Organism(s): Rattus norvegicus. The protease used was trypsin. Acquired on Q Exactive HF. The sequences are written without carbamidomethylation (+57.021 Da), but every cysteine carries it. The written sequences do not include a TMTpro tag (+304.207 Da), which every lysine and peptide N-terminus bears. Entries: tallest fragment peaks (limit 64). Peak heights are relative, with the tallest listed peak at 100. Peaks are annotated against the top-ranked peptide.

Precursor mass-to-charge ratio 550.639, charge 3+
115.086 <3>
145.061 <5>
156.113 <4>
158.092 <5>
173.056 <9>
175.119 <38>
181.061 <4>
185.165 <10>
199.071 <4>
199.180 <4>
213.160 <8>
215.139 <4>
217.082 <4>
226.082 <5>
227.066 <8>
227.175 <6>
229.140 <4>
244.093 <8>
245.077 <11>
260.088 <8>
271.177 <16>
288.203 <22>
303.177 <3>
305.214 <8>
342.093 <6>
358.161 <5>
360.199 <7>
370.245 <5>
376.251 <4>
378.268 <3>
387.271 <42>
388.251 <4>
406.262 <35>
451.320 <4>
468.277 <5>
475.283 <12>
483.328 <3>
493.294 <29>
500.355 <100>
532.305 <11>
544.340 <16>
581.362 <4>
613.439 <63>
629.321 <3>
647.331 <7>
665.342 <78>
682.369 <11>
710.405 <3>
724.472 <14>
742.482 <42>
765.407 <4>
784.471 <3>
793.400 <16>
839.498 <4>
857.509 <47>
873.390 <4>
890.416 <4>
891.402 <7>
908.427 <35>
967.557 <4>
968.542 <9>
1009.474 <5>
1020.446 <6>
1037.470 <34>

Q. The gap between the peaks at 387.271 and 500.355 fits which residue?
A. A residue mass of 113.084, that of leucine or isoleucine (L/I), matches the observed gap of 113.084.

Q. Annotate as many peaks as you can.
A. 175.119 -> y1 +R, 288.203 -> y2 +I, 387.271 -> y3 +V, 500.355 -> y4 +L, 613.439 -> y5 +I, 742.482 -> y6 +E, 857.509 -> y7 +D, 406.262 -> b1 +T, 493.294 -> b2 +S, 665.342 -> b4 +GN(+0.98), 793.400 -> b5 +Q, 908.427 -> b6 +D, 1037.470 -> b7 +E, 158.092 -> y1-NH3, 271.177 -> y2-NH3, 370.245 -> y3-NH3, 483.328 -> y4-NH3, 724.472 -> y6-H2O, 839.498 -> y7-H2O, 967.557 -> y8-H2O, 968.542 -> y8-NH3, 475.283 -> b2-H2O, 532.305 -> b3-H2O, 647.331 -> b4-H2O, 890.416 -> b6-H2O, 891.402 -> b6-NH3, 1020.446 -> b7-NH3, 378.268 -> a1, 765.407 -> a5, 1009.474 -> a7, 145.061 -> SG internal, 173.056 -> GN(+0.98) internal, 185.165 -> LV-CO internal, 199.180 -> IL-CO internal, 213.160 -> LV internal, 217.082 -> DE-CO internal, 227.066 -> DE-H2O internal, 227.175 -> IL internal, 244.093 -> N(+0.98)Q internal, 245.077 -> DE internal, 260.088 -> SGN(+0.98) internal, 358.161 -> DEI internal, 305.214 -> whole tag

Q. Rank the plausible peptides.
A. TSGN(+0.98)QDEILVIR
Confidence: 0.99

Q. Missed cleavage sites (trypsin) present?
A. No missed sites.

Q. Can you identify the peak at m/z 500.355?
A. m/z 500.355 corresponds to y4, i.e. the last 4 residues (LVIR), charge 1+.

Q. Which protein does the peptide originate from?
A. Dynamin-1 (Dnm1, P21575), residues 511 to 522.

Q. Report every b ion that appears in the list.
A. b1, b2, b4, b5, b6 and b7.